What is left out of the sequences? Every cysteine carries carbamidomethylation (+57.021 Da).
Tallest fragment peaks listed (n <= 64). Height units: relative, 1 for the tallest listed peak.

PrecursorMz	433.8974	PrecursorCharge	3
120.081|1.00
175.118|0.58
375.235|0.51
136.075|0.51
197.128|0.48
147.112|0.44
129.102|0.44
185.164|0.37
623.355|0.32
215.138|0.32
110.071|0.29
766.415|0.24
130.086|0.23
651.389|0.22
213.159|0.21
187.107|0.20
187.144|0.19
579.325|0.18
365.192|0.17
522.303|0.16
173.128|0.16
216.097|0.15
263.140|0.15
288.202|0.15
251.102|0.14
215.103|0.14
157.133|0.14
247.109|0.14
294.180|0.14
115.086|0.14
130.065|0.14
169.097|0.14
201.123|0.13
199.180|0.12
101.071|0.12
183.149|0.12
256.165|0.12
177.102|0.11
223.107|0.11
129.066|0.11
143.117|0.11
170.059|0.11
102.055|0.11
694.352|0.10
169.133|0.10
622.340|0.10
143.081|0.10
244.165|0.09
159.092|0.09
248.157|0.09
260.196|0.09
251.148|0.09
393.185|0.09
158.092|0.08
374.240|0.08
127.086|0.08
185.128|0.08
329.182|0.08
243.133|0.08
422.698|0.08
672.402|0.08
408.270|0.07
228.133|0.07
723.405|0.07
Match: LNHLQDGFSLR
ID confidence: secure, 99%
Theoretical neutral mass: 1298.6731 Da
Precursor mass error: -2.1 ppm
Residues the ladder does not order: L1-N2, L4-Q5
Explained peaks: {"120.081": "immonium F", "175.118": "y1", "375.235": "y3", "110.071": "immonium H", "579.325": "y5", "365.192": "b3", "522.303": "y4", "288.202": "y2", "101.071": "immonium Q", "694.352": "y6", "158.092": "y1-NH3", "228.133": "b2"}

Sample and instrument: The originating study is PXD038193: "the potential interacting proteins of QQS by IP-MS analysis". Species: Arabidopsis thaliana. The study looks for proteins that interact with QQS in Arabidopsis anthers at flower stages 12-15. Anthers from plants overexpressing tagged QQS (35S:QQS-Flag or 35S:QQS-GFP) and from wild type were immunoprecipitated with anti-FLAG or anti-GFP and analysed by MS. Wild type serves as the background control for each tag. Sample details: material: anthers; time: flower stage 12-15; genotype: QQS overexpression (35S:QQS-Flag); extract: anti-FLAG immunoprecipitation. Digestion was done with trypsin. Precursors were fragmented using HCD; instrument: LTQ.